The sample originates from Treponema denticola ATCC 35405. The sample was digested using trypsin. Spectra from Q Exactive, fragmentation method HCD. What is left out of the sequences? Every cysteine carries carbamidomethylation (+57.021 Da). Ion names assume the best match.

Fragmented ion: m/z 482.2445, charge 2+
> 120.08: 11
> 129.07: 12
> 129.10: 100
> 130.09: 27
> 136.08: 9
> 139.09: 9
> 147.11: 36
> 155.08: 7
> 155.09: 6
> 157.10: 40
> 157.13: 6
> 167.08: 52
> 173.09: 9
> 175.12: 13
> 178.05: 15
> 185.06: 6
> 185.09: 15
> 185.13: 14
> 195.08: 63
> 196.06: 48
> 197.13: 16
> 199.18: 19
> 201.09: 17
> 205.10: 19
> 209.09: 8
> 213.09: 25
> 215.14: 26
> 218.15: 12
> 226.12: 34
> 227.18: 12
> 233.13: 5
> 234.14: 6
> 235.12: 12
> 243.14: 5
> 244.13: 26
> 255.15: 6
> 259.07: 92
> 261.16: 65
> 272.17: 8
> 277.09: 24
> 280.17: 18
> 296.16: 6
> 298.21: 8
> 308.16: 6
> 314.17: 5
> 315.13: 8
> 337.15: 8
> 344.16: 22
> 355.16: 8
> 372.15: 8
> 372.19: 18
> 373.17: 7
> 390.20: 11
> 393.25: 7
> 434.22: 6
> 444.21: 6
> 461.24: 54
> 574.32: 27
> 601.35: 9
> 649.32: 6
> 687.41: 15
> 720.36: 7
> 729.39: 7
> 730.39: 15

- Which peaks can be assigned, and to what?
  129.10 [y1-H2O], 130.09 [y1-NH3], 147.11 [y1], 213.09 [b2-CH4SO], 243.14 [y2-H2O], 244.13 [y2-NH3], 259.07 [b2-H2O], 261.16 [y2], 277.09 [b2], 296.16 [internal-IAE-H2O], 298.21 [internal-IIA], 314.17 [internal-IAE], 315.13 [internal-AEN], 372.19 [y3-H2O], 373.17 [y3-NH3], 444.21 [y4-NH3], 461.24 [y4], 574.32 [y5], 687.41 [y6]

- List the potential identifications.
  EM[+15.9949]IIAENK, 99%

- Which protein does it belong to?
  Pyruvate, phosphate dikinase (ppdK, Q73MK7), residues 595 to 602.

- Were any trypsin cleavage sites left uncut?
  No missed sites.

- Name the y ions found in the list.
  y1, y2, y4, y5 and y6.

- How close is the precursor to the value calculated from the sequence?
  Error +0.2 ppm vs. calculated m/z 482.2444.